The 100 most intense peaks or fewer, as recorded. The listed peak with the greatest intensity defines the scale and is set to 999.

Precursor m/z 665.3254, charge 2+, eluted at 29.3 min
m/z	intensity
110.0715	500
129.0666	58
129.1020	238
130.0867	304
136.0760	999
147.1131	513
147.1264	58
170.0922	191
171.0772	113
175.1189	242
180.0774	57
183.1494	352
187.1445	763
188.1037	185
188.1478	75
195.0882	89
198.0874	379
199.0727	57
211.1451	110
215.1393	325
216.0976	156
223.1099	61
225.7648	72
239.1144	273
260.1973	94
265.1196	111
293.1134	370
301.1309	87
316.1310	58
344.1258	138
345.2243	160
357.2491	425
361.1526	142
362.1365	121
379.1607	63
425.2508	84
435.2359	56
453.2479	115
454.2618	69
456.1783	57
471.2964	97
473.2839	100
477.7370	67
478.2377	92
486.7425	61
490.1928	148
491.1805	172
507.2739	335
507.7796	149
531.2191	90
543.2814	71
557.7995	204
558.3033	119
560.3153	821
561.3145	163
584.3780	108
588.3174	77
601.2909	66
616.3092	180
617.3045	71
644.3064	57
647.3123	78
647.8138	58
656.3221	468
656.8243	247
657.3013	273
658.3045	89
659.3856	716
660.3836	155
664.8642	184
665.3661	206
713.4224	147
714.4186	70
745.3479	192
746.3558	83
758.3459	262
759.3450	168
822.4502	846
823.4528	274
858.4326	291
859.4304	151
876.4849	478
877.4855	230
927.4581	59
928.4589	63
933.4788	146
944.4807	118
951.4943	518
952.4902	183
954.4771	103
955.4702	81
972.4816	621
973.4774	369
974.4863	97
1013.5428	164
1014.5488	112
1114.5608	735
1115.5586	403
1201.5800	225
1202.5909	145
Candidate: QSYEYVSQGLR
How sure: 99%
Theoretical neutral mass: 1328.6361 Da
Intensity explained: 45%
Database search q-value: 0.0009
Peptide ends: one end was not made by the enzyme
Explained peaks: {"136.0760": "imm(Y)", "175.1189": "y1", "188.1037": "a2", "198.0874": "b2-18", "199.0727": "b2-17", "216.0976": "b2", "265.1196": "YE-28 internal", "293.1134": "YE internal", "345.2243": "y3", "361.1526": "b3-18", "362.1365": "b3-17", "379.1607": "b3", "456.1783": "YEY internal", "473.2839": "y4", "490.1928": "b4-18", "491.1805": "b4-17", "560.3153": "y5", "561.3145": "y5 iso1", "601.2909": "y10^2+", "656.3221": "p-18^2+", "656.8243": "p-18^2+ iso1", "659.3856": "y6", "660.3836": "y6 iso1", "822.4502": "y7", "823.4528": "y7 iso1", "933.4788": "y8-18", "951.4943": "y8", "952.4902": "y8 iso1", "1114.5608": "y9", "1115.5586": "y9 iso1", "1201.5800": "y10", "1202.5909": "y10 iso1"}

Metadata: Digestion enzyme: trypsin. Fragmentation: HCD.